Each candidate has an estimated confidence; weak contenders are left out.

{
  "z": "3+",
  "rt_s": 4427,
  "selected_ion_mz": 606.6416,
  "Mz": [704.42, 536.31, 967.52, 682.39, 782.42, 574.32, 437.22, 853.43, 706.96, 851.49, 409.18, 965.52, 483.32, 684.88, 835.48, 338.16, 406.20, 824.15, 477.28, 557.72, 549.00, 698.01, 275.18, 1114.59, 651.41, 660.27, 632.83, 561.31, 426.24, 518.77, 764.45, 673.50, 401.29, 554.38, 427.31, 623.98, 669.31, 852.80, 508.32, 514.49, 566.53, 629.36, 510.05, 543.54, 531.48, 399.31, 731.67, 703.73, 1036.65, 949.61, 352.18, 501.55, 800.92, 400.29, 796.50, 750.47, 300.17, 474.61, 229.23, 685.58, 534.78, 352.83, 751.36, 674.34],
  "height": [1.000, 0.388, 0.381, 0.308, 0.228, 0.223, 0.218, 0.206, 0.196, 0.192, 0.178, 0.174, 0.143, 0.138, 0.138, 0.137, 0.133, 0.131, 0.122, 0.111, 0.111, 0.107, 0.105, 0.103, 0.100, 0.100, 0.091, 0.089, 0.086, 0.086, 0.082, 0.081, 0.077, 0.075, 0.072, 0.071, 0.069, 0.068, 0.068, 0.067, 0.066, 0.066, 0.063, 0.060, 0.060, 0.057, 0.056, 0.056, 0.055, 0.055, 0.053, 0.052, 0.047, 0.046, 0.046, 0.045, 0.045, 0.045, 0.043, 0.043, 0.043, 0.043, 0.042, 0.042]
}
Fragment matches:
275.18,y3 +GAK
406.20,y4 +M
477.28,y5 +A
704.42,y7 +LN
352.83,y7^2+
851.49,y8 +F
426.24,y8^2+
965.52,y9 +N
483.32,y9^2+
1036.65,y10 +A
518.77,y10^2+
632.83,y12^2+ +DL
682.39,y13^2+ +V
796.50,y15^2+ +EV
554.38,b5
669.31,b6 +D
782.42,b7 +L
853.43,b8 +A
967.52,b9 +N
1114.59,b10 +F
557.72,b10^2+
706.96,b13^2+ +LNA
800.92,b15^2+ +MG
574.32,y6-17
673.50,y13-18^2+
338.16,b3-18
437.22,b4-18
536.31,b5-18
651.41,b6-18
764.45,b7-18
835.48,b8-18
549.00,b10-18^2+
698.01,b13-18^2+
Suggested sequence: EPEVVDLANFLNAMGAK (confidence 99%)
Modified residues: none
Monoisotopic mass: 1816.9029 Da
Error: +0.0 ppm
Explained intensity: 73%
Bond coverage: 12 of 16
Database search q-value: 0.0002
Residues the ladder does not order: E1-P2, E3-V4, L11-N12, A16-K17

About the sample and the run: The proteins had been digested by trypsin. Low-resolution MS/MS; allow 0.5 m/z on fragment masses.